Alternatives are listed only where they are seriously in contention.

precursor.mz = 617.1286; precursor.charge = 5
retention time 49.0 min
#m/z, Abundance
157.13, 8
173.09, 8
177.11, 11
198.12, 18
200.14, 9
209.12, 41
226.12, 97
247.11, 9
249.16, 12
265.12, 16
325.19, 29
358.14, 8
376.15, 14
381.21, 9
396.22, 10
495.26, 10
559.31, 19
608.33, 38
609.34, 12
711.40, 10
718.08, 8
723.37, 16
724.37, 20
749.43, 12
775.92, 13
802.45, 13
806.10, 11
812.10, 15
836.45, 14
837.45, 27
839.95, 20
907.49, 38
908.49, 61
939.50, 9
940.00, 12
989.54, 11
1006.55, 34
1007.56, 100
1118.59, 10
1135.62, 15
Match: EYTAAIEAKQVAQQEAQRAVFFVERAK
ID confidence: tentative
Measured neutral mass: 3080.607 Da
Fragment matches: [(749.43, "y6"), (711.40, "y12++"), (775.92, "y13++"), (839.95, "y14++"), (939.50, "y16++"), (200.14, "y2-H2O"), (376.15, "b3-H2O"), (265.12, "a2"), (940.00, "y16++ isotope")]

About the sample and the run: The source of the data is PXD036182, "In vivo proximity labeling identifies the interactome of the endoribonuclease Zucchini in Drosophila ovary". The material is from Drosophila melanogaster. Recorded for this sample: material: ovary; extract: streptavidin-enriched biotinylated peptides. Protease for the digest: trypsin. Fragmentation by HCD; spectra measured on Orbitrap Eclipse.